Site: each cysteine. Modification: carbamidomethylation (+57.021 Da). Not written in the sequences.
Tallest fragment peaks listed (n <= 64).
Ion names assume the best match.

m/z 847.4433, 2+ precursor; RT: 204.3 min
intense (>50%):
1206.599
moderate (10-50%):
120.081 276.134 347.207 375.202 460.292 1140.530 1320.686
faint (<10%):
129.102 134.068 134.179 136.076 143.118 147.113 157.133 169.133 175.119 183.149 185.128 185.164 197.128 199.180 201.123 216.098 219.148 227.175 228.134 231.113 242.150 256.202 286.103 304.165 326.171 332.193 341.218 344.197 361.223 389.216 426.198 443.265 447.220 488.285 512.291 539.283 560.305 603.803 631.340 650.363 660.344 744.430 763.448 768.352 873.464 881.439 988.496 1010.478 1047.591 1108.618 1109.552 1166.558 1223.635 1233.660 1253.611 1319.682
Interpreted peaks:
y1 +R 175.119
y6 768.352
y7 +I 881.439
y8 +E 1010.478
y9 +V 1109.552
y10 +P 1206.599
y10++ 603.803
y11 +I 1319.682
y11++ 660.344
b3 +AGF 276.134
b4 +V 375.202
b5 +I 488.285
a4 347.207
a5 460.292
internal PV-CO 169.133
internal PV 197.128
internal IS 201.123
internal GFV 304.165
internal PVE 326.171
immonium F 120.081
immonium Y 136.076
y11 isotope 1320.686
Leading candidate: AGFVIPVEISVYEDR
Estimated probability: 0.99
Modified residues: none | Formula: C78H120N18O24 | Calculated mass: 1692.8723 Da | Precursor error: -0.1 ppm | Share of listed intensity explained: 65% | Bond coverage: 8 of 14 | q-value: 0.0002

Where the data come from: The sample: organism: Synechococcus; treatment: cyanophage infection. The digesting enzyme was trypsin. Setup: Q Exactive, HCD.